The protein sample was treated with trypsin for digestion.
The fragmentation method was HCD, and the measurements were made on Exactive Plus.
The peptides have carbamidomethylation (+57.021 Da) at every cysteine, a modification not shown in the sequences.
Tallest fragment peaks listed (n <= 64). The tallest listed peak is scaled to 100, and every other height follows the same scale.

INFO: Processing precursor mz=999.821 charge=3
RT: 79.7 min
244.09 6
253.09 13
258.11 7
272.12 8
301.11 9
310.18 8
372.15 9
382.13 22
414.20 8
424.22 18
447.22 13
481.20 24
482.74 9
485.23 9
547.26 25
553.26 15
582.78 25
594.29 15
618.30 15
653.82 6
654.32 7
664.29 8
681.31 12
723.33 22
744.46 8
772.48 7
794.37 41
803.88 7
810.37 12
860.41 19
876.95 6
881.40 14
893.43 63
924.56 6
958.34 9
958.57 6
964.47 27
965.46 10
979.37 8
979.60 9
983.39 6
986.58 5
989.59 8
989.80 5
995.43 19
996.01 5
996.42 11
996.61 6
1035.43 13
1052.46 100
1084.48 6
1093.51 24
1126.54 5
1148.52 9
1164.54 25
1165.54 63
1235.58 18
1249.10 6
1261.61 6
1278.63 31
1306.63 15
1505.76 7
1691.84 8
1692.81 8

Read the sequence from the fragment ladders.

Precursor record: m/z 999.821 | charge 3+ | neutral mass 2996.441 Da.

y ladder (C-terminus first), start = water + proton (19.018):
y2 310.18: +291.16 = a gap that could be K + Y
y3 424.22: +114.04 = N
y4 553.26: +129.04 = E
y5 681.31: +128.05 = Q
y7 881.40: +200.09 = a gap that could be A + E
y8 995.43: +114.03 = N
y9 1052.46: +57.03 = G
y10 1165.54: +113.08 = L/I
y11 1278.63: +113.09 = L/I
y13 1505.76: +227.13 = a gap that could be A + R, or L/I + N, or Q + V
y ion 1691.84: +186.08 = a gap that could be W, or A + D, or E + G
Step from the last y ion to MH+: 1305.61 = a gap, left open

b series, N-terminal end first, starting from the mass of a proton (1.007):
b2 253.09: +252.08 = a gap that could be D + H
b3 382.13: +129.04 = E
b4 481.20: +99.07 = V
b5 594.29: +113.09 = L/I
b6 723.33: +129.04 = E
b7 794.37: +71.04 = A
b8 893.43: +99.06 = V
b9 964.47: +71.04 = A
b10 1093.51: +129.04 = E
b11 1164.54: +71.03 = A
b12 1235.58: +71.04 = A
b13 1306.63: +71.05 = A

Together the steps give [252.08]EVLEAVAEAAA[186.08][227.13]LLGN[200.09]QEN[291.16], with each open stretch written as its mass. Each L may be isoleucine.

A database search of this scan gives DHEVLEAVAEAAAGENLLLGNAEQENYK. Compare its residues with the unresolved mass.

252.08 = DH (calculated 252.086)
186.08 = GE (calculated 186.064)
227.13 = NL (calculated 227.127)
200.09 = AE (calculated 200.080)
291.16 = YK (calculated 291.158)
Its calculated mass is 2996.436 Da, and the precursor gives 2996.441.

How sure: 99%
What each peak is: 310.18: y2; 424.22: y3; 553.26: y4; 681.31: y5; 881.40: y7; 995.43: y8; 1052.46: y9; 1165.54: y10; 1278.63: y11; 1505.76: y13; 1691.84: y15; 253.09: b2; 382.13: b3; 481.20: b4; 594.29: b5; 723.33: b6; 794.37: b7; 893.43: b8; 447.22: b8++; 964.47: b9; 482.74: b9++; 1093.51: b10; 547.26: b10++; 1164.54: b11; 582.78: b11++; 1235.58: b12; 618.30: b12++; 1306.63: b13; 653.82: b13++; 860.41: b17++; 664.29: y5-NH3; 1035.43: y9-NH3; 1148.52: y10-NH3; 1261.61: y11-NH3; 244.09: internal EN; 258.11: internal EQ; 272.12: internal AEA; 301.11: internal GEN; 372.15: internal QEN; 414.20: internal GENL; 654.32: b13++ 13C